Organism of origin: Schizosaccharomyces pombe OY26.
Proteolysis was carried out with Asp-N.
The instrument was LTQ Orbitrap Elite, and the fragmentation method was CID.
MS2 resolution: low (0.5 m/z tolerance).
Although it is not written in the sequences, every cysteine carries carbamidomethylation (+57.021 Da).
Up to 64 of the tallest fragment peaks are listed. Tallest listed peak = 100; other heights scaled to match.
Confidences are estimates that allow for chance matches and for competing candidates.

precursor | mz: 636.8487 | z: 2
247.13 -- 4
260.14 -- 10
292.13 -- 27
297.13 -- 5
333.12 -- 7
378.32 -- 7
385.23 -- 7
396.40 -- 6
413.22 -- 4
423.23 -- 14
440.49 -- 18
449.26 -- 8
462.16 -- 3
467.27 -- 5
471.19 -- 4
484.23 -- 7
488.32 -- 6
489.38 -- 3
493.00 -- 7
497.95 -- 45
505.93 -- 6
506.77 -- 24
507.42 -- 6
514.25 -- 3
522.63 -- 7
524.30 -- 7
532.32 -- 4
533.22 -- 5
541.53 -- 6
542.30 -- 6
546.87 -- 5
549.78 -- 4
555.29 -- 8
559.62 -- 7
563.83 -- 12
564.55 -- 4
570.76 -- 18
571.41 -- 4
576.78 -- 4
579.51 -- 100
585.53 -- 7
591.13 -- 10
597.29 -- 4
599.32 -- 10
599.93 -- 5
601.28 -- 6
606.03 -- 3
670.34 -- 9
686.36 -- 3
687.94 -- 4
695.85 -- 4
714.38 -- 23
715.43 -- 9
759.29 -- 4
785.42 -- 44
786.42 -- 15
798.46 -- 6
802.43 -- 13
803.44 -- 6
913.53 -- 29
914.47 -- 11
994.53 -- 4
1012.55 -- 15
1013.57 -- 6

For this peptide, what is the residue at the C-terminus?
G (glycine).

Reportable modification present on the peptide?
No, none.

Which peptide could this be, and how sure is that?
DLRETVAKVNAG [99%]

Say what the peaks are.
579.51 (y11++), 497.95 (b9-H2O++), 785.42 (b7), 913.53 (b8), 506.77 (b9++), 714.38 (b6), 786.42 (b7 iso1), 1012.55 (b9), 563.83 (b10++), 914.47 (b8 iso1), 599.32 (b11++), 715.43 (b6 iso1), 385.23 (b3), 488.32 (y5), 1013.57 (b9 iso1), 597.29 (b5-H2O), 994.53 (b9-H2O), 686.36 (a6), 514.25 (b4)

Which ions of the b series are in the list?
b3, b4, b6, b7, b8, b9, b10 and b11.